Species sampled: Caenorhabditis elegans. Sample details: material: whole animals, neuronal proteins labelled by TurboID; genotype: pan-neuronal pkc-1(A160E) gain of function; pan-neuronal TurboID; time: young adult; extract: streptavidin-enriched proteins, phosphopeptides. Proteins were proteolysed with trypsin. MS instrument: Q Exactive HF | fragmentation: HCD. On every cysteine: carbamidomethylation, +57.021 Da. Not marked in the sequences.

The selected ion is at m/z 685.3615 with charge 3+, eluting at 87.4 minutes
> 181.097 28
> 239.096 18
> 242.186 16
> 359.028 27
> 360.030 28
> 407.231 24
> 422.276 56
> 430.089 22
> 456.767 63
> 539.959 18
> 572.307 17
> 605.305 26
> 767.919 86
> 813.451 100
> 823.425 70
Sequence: KLPT[Phospho]PAPELDVPARDQVK - 0.60
Observed mass: 2053.063 Da
Annotated peaks: 242.186 b(2); 407.231 y(7)++; 422.276 b(4)-H3PO4; 456.767 y(8)++; 767.919 y(14)++; 813.451 y(7)